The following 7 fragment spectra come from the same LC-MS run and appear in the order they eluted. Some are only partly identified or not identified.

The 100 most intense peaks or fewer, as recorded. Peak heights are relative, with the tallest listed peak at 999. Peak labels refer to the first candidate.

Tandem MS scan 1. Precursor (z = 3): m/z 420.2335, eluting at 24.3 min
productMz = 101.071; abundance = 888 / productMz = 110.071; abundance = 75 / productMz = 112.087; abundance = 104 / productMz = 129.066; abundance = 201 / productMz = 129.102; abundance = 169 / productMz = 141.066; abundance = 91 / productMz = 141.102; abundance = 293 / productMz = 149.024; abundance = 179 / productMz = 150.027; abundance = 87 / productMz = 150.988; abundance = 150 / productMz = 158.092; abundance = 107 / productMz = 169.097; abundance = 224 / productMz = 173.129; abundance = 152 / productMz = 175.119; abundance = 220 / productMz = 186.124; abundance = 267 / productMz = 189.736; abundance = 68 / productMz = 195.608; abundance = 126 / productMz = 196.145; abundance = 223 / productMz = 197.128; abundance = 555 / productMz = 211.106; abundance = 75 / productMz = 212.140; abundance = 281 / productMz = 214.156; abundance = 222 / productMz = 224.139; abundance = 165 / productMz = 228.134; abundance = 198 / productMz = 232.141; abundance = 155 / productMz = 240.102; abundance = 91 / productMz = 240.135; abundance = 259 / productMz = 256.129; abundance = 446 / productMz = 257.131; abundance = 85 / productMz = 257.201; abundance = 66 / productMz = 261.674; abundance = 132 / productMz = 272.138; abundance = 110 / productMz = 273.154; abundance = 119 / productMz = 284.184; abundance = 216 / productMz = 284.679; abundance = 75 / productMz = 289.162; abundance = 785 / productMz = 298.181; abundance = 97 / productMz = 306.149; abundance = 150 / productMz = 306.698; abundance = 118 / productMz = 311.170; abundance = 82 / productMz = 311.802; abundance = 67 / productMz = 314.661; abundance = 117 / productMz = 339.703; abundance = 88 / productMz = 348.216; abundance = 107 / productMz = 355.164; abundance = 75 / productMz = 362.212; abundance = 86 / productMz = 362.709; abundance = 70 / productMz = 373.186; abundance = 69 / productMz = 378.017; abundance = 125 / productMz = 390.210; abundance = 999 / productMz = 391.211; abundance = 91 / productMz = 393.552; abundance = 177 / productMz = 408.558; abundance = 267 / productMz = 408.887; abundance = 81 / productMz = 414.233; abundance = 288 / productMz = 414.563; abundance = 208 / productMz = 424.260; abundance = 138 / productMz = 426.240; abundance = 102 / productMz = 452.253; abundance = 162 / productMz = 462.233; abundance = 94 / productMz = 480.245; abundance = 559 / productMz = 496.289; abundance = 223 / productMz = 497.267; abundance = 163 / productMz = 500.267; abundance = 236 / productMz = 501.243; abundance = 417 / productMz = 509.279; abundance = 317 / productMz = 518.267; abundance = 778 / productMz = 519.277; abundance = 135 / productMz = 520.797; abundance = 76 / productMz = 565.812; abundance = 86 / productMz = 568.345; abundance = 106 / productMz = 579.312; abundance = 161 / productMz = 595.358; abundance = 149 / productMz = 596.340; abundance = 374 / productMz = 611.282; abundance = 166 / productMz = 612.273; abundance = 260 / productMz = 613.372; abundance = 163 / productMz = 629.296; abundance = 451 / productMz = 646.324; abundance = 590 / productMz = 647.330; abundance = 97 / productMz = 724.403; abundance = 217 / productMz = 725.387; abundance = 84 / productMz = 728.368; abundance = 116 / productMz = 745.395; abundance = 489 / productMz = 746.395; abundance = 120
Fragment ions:
  175.119 y1 +R
  232.141 y2 +G
  289.162 y3 +G
  390.210 y4 +T
  195.608 y4^2
  518.267 y5 +Q
  646.324 y6 +Q
  745.395 y7 +V
  509.279 y9^2 +SK[+57.0215]
  565.812 y10^2 +L
  613.372 b5
  158.092 y1-NH3
  272.138 y3-NH3
  373.186 y4-NH3
  501.243 y5-NH3
  629.296 y6-NH3
  314.661 y6-H2O^2
  728.368 y7-NH3
  224.139 b2-H2O
  311.170 b3-H2O
  496.289 b4-H2O
  497.267 b4-NH3
  595.358 b5-H2O
  596.340 b5-NH3
  298.181 b5-H2O^2
  724.403 b6-NH3
  362.212 b6-H2O^2
  426.240 b7-H2O^2
  101.071 a1
  214.156 a2
  414.233 precursor-H2O^3
  228.134 VQ internal
  273.154 SK[+57.0215] internal
  112.087 imm R-NH3
  391.211 y4 iso1
  414.563 precursor-H2O^3 iso1
  647.330 y6 iso1
  746.395 y7 iso1
Interpretation: QLSK[+57.0215]VQQTGGR
Confidence: 75%
Other candidates: none found

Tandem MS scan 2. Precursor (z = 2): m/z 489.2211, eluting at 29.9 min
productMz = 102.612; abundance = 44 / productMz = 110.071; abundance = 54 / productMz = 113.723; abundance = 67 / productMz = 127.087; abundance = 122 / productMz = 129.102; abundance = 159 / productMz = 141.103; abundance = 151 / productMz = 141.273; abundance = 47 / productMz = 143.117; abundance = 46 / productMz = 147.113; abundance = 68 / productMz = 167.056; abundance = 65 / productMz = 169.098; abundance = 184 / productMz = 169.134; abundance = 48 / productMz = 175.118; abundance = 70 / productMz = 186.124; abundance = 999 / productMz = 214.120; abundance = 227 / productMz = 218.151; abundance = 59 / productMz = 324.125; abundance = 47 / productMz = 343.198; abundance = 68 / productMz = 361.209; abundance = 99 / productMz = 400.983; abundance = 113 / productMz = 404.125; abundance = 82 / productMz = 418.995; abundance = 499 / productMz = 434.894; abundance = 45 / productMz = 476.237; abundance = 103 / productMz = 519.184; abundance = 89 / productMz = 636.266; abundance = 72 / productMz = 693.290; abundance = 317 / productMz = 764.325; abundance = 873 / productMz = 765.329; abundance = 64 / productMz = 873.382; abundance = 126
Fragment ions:
  147.113 y1 +K
  218.151 y2 +A
  361.209 y3 +E[+14.0157]
  476.237 y4 +D
  636.266 y5 +C[+57.0215]
  693.290 y6 +G
  764.325 y7 +A
  214.120 b2 +NV
  129.102 y1-H2O
  343.198 y3-H2O
  186.124 a2
  404.125 AGC[+57.0215]D internal
  765.329 y7 iso1
Interpretation: NVAGC[+57.0215]DE[+14.0157]AK
Confidence: 90%
Other candidates: none found

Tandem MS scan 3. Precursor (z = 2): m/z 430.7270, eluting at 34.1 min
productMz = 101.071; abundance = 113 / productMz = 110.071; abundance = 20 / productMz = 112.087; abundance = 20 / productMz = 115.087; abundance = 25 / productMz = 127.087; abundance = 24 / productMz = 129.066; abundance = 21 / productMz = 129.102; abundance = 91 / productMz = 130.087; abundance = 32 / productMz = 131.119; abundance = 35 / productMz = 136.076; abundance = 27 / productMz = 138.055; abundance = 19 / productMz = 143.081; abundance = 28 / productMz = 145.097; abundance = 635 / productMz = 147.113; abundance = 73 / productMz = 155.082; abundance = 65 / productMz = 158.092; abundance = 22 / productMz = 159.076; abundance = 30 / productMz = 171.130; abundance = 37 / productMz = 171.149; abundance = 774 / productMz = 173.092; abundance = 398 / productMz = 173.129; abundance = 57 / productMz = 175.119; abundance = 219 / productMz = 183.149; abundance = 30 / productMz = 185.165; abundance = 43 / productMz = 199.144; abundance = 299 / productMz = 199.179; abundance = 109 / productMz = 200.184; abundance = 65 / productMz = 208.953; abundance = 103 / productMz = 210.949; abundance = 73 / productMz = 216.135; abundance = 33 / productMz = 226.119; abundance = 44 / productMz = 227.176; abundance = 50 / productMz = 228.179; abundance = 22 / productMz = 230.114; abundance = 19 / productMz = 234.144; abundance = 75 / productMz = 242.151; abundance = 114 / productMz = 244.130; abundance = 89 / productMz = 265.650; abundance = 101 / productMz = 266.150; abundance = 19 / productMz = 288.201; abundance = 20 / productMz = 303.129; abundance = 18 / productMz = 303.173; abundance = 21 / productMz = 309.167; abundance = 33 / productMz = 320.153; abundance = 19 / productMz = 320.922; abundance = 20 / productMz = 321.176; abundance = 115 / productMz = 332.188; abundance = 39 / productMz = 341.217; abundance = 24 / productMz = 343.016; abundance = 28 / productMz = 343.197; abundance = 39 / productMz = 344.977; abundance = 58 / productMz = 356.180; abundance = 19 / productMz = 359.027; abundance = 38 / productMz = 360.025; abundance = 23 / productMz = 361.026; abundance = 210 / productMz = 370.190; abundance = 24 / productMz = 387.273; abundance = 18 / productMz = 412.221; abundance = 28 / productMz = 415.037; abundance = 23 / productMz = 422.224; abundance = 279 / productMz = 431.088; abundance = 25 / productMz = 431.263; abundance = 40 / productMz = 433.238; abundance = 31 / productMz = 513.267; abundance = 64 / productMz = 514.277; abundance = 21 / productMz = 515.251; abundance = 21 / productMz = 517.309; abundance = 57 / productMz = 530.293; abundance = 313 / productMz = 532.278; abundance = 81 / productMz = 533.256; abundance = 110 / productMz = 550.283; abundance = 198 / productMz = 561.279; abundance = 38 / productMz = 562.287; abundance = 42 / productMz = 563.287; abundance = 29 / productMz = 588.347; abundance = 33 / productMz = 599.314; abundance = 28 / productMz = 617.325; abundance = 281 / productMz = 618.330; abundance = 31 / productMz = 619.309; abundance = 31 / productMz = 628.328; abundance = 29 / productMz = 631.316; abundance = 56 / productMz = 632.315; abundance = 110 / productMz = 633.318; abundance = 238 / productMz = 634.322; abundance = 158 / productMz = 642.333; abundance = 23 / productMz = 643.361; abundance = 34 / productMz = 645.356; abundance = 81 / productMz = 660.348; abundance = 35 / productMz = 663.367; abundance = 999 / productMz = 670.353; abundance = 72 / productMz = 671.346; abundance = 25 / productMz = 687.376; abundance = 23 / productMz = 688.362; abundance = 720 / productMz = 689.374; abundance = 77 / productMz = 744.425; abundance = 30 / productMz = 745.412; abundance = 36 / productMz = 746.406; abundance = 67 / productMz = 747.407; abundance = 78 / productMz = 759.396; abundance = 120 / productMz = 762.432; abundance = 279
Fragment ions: no assignments
Interpretation: none found

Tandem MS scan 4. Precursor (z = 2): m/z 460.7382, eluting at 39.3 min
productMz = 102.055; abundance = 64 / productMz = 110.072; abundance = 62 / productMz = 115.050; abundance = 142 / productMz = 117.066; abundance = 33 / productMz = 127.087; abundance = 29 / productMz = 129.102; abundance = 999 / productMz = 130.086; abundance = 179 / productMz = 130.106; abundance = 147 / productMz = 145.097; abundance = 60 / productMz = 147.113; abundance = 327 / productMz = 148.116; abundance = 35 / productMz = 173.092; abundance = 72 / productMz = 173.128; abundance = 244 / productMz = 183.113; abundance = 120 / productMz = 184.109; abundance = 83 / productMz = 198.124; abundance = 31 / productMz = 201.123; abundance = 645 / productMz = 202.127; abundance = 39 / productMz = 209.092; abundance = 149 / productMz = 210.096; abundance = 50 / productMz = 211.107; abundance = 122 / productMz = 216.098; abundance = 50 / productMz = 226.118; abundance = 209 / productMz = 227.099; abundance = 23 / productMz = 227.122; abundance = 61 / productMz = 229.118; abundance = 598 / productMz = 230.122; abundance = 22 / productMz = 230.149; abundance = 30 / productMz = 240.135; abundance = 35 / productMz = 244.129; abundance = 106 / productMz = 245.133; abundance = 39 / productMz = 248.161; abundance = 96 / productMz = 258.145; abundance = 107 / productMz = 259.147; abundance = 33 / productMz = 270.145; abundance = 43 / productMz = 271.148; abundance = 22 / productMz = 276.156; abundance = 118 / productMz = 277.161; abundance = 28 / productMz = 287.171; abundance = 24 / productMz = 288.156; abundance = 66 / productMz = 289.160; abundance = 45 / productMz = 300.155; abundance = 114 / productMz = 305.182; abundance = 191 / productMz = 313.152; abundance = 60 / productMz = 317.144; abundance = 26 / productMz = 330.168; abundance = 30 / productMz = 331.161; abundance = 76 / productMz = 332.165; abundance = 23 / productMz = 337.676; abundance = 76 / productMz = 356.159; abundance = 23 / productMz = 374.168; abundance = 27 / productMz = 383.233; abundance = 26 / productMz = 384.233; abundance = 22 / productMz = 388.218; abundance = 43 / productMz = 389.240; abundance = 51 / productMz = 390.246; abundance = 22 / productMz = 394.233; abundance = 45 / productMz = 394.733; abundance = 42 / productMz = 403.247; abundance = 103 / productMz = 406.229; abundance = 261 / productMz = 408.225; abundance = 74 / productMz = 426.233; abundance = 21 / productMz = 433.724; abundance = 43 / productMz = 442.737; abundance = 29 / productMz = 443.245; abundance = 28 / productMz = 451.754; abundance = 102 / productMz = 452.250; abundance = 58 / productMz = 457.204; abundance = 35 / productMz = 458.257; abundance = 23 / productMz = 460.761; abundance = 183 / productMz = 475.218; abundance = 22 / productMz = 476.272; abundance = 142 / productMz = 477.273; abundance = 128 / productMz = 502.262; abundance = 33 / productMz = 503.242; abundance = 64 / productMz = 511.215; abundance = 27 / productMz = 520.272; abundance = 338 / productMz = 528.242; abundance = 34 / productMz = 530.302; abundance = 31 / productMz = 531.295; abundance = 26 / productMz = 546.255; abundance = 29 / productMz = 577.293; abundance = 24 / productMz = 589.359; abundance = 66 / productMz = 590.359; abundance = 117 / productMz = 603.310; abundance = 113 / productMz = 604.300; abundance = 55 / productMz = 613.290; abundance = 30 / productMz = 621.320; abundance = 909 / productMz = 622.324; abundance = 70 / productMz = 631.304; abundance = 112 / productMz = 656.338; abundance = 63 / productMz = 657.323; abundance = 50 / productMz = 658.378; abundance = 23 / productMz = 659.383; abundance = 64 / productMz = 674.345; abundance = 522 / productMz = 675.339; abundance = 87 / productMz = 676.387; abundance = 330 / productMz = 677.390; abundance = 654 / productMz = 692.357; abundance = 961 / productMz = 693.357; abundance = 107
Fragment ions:
  147.113 y1 +K
  248.161 y2 +T
  305.182 y3 +G
  406.229 y4 +T
  520.272 y5 +N
  621.320 y6 +T
  692.357 y7 +A
  229.118 b2 +[+27.9949]-SI
  300.155 b3 +A
  129.102 y1-H2O
  130.086 y1-NH3
  230.149 y2-H2O
  287.171 y3-H2O
  288.156 y3-NH3
  388.218 y4-H2O
  502.262 y5-H2O
  503.242 y5-NH3
  603.310 y6-H2O
  674.345 y7-H2O
  337.676 y7-H2O^2
  211.107 b2-H2O
  201.123 a2
  145.097 AT-CO internal
  173.092 AT internal
  216.098 TN internal
  317.144 TNT internal
  374.168 TNTG internal
  130.106 y1-H2O iso1
  148.116 y1 iso1
  202.127 a2 iso1
  230.122 b2 iso1
  622.324 y6 iso1
  693.357 y7 iso1
Interpretation: [+27.9949]-SIATNTGTK
Confidence: 85%
Other candidates: none found

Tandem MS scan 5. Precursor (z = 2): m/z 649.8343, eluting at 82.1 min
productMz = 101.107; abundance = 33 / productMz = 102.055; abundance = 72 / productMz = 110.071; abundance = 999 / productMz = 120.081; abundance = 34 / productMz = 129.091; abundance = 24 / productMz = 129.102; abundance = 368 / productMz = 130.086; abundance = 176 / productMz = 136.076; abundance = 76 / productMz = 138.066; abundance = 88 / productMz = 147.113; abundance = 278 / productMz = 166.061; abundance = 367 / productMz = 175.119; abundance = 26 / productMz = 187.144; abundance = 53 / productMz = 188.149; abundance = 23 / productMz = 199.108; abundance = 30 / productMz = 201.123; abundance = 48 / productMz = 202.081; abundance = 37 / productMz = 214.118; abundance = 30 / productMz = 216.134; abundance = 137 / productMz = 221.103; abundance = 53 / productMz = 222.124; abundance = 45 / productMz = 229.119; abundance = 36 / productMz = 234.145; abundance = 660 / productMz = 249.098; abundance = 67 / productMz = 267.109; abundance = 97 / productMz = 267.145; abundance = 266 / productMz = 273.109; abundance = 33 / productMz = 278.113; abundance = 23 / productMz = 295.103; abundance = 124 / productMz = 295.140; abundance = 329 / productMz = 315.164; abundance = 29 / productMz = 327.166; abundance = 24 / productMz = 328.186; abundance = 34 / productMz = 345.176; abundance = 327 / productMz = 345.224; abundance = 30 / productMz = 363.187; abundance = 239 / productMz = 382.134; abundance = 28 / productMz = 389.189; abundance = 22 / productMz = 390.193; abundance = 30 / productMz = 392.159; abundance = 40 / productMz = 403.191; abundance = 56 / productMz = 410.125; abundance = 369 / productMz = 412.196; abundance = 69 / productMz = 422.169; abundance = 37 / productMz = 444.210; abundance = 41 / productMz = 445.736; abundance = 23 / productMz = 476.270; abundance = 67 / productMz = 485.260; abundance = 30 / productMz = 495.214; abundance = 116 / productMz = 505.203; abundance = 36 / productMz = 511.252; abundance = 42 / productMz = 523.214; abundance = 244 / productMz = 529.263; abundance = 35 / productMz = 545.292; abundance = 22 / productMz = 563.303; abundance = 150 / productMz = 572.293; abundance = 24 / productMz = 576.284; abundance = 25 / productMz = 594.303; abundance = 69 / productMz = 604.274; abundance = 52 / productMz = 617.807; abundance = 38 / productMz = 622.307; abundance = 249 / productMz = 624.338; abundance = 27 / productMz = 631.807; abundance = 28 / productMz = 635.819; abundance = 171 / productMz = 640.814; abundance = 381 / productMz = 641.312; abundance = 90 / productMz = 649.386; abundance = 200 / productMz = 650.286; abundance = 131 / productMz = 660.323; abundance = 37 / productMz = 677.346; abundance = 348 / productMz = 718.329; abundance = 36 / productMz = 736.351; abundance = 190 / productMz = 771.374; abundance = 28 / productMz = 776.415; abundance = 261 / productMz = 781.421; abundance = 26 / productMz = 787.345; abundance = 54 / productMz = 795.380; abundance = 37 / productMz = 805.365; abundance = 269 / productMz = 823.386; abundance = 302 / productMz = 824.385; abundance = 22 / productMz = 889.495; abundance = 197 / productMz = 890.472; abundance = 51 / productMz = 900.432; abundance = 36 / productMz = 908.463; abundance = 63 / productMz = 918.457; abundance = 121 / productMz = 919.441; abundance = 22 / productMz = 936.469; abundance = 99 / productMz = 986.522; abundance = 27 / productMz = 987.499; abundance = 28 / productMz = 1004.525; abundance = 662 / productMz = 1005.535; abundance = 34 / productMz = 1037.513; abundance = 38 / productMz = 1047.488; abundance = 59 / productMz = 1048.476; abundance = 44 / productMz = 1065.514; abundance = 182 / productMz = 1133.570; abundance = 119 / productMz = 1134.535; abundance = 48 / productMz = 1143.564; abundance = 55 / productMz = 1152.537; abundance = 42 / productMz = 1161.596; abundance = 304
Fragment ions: no assignments
Interpretation: no peptide assigned

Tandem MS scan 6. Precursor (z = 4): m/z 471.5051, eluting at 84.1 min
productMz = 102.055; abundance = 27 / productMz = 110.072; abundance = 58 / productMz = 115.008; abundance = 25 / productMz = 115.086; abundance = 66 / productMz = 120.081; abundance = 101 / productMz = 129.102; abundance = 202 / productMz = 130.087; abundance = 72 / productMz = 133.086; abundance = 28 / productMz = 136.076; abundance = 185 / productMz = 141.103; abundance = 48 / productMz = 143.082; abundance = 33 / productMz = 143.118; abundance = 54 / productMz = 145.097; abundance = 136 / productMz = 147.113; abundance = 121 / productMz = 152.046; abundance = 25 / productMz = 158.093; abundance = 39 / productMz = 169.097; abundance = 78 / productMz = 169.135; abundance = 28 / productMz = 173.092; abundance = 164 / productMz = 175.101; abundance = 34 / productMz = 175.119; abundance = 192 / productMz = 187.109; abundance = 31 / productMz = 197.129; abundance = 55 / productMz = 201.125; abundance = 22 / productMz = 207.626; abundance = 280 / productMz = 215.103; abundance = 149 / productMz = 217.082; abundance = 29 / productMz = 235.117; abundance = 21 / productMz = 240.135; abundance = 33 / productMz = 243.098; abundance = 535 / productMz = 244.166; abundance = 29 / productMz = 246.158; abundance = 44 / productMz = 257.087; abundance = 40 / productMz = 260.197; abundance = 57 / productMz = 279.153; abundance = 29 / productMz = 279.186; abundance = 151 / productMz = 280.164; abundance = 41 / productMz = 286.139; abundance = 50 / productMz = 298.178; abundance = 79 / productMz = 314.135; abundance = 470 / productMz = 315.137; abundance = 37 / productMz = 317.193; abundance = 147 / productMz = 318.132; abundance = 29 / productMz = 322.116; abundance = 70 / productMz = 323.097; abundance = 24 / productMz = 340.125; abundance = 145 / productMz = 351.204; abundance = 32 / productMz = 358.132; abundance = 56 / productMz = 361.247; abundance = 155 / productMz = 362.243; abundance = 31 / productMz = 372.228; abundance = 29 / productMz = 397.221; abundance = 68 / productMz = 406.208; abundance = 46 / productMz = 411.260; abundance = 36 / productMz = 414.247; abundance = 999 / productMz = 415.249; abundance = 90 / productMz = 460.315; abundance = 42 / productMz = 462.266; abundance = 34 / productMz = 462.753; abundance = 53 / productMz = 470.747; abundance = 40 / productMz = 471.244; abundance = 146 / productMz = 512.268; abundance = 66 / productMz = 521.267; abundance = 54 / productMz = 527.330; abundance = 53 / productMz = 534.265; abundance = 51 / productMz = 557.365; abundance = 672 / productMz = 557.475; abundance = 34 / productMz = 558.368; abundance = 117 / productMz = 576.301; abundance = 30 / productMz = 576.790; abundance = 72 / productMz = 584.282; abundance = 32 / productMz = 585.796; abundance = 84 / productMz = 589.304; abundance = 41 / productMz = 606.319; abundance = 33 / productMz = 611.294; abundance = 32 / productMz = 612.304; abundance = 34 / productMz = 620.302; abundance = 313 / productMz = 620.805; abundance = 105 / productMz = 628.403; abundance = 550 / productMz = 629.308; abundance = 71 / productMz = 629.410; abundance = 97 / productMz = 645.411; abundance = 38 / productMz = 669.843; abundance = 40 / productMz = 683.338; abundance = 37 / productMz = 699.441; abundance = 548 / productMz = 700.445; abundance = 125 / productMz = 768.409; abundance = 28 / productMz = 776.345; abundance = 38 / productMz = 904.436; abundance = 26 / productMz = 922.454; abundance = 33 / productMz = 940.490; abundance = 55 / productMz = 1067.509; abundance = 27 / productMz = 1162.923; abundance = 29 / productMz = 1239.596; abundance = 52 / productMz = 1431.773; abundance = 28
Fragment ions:
  175.119 y1 +R
  246.158 y2 +A
  317.193 y3 +A
  414.247 y4 +P
  207.626 y4^2
  527.330 y5 +L
  173.092 b2 +TA
  940.490 b8
  521.267 b9^2 +T
  585.796 b10^2 +E
  629.308 b11^2 +S
  158.093 y1-NH3
  397.221 y4-NH3
  512.268 b9-H2O^2
  576.790 b10-H2O^2
  1239.596 b11-H2O
  620.302 b11-H2O^2
  145.097 a2
  240.135 PAA internal
  318.132 TES internal
  102.055 imm E
  110.072 imm H
  120.081 imm F
  415.249 y4 iso1
  620.805 b11-H2O^2 iso1
Interpretation: TAFKPH[+15.9949]ELTESVLPAAR
Confidence: 45%
Other candidates: TAFKP[+15.9949]HELTESVLPAAR [10%]

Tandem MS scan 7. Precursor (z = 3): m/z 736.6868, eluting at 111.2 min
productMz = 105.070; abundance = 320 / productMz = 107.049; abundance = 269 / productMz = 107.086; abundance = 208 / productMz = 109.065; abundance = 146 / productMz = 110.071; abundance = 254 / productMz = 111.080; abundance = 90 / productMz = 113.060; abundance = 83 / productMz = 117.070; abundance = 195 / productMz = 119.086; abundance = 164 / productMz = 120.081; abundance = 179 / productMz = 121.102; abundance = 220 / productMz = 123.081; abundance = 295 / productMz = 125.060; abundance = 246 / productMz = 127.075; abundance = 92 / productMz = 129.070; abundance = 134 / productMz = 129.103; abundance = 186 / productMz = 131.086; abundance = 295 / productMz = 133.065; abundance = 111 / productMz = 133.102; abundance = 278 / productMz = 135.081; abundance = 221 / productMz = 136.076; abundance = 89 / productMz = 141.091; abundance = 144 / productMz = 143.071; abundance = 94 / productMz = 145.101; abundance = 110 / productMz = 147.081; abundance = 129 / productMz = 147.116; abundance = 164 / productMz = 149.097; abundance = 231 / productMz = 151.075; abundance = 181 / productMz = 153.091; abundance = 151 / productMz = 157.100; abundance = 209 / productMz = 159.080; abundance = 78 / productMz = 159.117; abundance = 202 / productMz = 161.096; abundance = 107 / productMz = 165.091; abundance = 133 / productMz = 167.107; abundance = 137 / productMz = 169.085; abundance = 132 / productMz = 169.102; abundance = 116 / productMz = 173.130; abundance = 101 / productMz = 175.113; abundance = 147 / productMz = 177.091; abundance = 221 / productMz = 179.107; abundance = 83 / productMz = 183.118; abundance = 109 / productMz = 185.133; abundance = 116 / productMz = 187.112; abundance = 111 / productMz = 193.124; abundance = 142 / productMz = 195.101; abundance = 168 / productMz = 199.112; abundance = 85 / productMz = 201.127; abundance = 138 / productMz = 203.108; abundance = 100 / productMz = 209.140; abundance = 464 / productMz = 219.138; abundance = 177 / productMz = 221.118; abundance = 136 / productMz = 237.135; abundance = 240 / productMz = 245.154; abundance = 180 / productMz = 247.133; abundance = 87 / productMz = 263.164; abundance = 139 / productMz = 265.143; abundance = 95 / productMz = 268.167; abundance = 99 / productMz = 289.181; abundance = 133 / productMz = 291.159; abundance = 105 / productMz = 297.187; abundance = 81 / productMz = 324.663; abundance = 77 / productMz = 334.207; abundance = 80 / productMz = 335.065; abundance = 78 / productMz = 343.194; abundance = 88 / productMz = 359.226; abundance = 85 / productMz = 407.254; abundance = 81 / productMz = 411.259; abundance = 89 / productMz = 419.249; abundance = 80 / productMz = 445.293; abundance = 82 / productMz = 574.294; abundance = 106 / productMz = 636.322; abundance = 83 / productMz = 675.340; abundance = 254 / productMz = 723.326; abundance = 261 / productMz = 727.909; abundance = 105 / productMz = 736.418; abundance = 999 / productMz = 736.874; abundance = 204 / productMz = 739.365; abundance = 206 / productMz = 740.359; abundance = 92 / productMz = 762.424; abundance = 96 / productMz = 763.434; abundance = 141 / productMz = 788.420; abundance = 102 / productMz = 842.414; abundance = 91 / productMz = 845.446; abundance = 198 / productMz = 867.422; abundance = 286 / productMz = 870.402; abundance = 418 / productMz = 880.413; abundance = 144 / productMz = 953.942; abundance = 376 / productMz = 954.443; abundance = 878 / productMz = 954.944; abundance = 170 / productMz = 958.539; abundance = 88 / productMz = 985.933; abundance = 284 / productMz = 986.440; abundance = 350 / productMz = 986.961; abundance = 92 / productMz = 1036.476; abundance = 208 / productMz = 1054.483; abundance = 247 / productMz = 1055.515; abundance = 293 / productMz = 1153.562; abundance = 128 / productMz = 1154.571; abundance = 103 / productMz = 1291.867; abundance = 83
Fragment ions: no assignments
Interpretation: not identified

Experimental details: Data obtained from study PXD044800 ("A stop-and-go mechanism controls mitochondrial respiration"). The specimen is from Saccharomyces cerevisiae. The study asks how assembly of respiratory complex IV and ATP synthase (complex V) is coordinated in yeast mitochondria, identifying the protein Mra1 as a brake on complex IV assembly. Mitochondria from wild-type and knockout yeast were analysed by complexome profiling (blue-native gel slices) and by differential label-free proteomics of triplicate mitochondrial preparations. Mitochondria solubilised in digitonin for blue-native PAGE slices, or in Laemmli buffer for SDS-PAGE sections; in-gel tryptic digestion; nano-LC C18 reversed phase; Orbitrap Exploris 480, positive mode, data-dependent HCD MS/MS, label-free. Sample details: material: mitochondria. Digestion was done with trypsin. What were the spectra measured on? Orbitrap Exploris 480.